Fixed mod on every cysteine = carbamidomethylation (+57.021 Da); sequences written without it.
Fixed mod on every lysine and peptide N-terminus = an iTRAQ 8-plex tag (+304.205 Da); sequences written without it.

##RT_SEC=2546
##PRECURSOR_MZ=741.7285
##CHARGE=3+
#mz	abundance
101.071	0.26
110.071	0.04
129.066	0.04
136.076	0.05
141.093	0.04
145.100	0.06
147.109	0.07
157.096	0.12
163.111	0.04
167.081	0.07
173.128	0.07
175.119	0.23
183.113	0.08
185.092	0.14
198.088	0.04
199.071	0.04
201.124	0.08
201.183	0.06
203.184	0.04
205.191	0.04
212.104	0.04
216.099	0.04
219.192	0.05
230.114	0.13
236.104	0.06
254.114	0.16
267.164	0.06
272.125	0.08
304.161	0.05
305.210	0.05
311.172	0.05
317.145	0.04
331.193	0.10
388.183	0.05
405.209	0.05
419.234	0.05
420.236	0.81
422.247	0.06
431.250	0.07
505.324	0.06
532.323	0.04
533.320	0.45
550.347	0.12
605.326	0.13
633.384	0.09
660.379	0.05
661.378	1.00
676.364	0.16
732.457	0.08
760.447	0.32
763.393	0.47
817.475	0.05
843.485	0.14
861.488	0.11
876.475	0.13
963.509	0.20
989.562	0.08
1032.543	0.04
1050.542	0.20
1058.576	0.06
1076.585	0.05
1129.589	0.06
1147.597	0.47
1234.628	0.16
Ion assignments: y(1) = 175.119, y(2) = 304.161, y(3) = 405.209, y(5) = 605.326, y(6) = 676.364, y(7) = 763.393, y(8) = 876.475, y(9) = 963.509, y(10) = 1050.542, y(11) = 1147.597, y(12) = 1234.628, b(1) = 420.236, b(2) = 533.320, b(3) = 661.378, b(4) = 760.447, b(5) = 861.488, b(6) = 989.562, b(7) = 1076.585, y(3)-NH3 = 388.183, y(10)-H2O = 1032.543, y(11)-H2O = 1129.589, b(5)-H2O = 843.485, b(7)-H2O = 1058.576, a(2) = 505.324, a(3) = 633.384, a(4) = 732.457, internal-SP-CO = 157.096, internal-SP-H2O = 167.081, internal-VT-CO = 173.128, internal-VT-H2O = 183.113, internal-SP = 185.092, internal-QS-H2O = 198.088, internal-VT = 201.124, internal-TQ-H2O = 212.104, internal-QS = 216.099, internal-TQ = 230.114, internal-SPS-H2O = 254.114, internal-SPS = 272.125, internal-TQS = 317.145, imm. Q = 101.071, whole tag = 305.210
Proposed peptide: DIQVTQSPSSLSASLTER (prob. 99%)
Modified residues: only the fixed ones
Chemical formula: C86[13C]7H159N26[15N]O35
Calculated monoisotopic mass: 2222.1697 Da
Error: -2.7 ppm
Matched intensity: 84%
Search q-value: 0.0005
Observed mass: 2222.164 Da
Specificity: one end was not made by the enzyme
Residues the ladder does not order: S14-L15

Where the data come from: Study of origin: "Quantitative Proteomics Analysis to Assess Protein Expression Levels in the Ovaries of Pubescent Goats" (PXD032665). The sample was sourced from Capra hircus. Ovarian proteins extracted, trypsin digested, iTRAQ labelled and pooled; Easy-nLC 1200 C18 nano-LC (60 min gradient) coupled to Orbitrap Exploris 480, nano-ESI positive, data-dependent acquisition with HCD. Sample details: strain: Anhui white goat; material: ovary; itraq mix: prepubertal and pubertal ovaries. Protease used: trypsin.